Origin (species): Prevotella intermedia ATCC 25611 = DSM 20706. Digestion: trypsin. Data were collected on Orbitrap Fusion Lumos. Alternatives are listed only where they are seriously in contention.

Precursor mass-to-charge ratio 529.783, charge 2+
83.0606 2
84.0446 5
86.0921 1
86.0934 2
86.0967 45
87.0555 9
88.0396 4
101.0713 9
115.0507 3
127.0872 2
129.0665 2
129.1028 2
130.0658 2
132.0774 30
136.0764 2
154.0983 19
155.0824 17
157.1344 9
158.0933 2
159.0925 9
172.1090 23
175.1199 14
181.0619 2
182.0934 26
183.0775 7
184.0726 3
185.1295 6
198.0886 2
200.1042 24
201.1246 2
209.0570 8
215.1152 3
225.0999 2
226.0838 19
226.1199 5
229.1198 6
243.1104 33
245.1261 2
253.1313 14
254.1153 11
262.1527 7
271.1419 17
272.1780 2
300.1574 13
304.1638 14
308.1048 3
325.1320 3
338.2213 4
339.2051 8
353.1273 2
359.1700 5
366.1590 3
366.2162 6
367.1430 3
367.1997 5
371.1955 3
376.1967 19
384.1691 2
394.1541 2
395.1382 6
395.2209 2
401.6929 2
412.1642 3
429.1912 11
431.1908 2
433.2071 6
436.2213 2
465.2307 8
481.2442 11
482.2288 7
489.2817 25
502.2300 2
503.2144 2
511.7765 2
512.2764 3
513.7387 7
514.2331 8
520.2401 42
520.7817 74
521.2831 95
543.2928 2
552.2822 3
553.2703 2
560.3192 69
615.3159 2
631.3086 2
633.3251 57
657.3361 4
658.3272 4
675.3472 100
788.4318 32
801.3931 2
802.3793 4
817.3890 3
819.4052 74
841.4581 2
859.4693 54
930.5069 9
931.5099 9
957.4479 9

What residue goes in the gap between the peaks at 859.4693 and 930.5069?
The residue mass of alanine (A) is 71.0371, which matches the gap of 71.0376.

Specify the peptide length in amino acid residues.
Residues: 10.

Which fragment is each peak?
* 175.12 = y1 +R
* 262.15 = y2 +S
* 376.20 = y3 +N
* 489.28 = y4 +L
* 560.32 = y5 +A
* 675.35 = y6 +D
* 788.43 = y7 +L
* 859.47 = y8 +A
* 930.51 = y9 +A
* 200.10 = b2 +QA
* 271.14 = b3 +A
* 158.09 = y1-17
* 245.13 = y2-17
* 359.17 = y3-17
* 543.29 = y5-17
* 657.34 = y6-18
* 841.46 = y8-18
* 182.09 = b2-18
* 183.08 = b2-17
* 253.13 = b3-18
* 254.12 = b3-17
* 366.22 = b4-18
* 367.20 = b4-17
* 481.24 = b5-18
* 482.23 = b5-17
* 552.28 = b6-18
* 553.27 = b6-17
* 101.07 = a1
* 172.11 = a2
* 520.78 = parent-18(2+)
* 157.13 = internal AL-28
* 185.13 = internal AL
* 201.12 = internal LD-28
* 229.12 = internal LD
* 300.16 = internal ALD
* 371.20 = internal AALD
* 84.04 = imm(Q-17)
* 86.10 = imm(L/I)
* 87.06 = imm(N)
* 88.04 = imm(D)
* 521.28 = parent-18(2+) 13C
* 931.51 = y9 13C

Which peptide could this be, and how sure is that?
QAALDALNSR [very strong, 99%]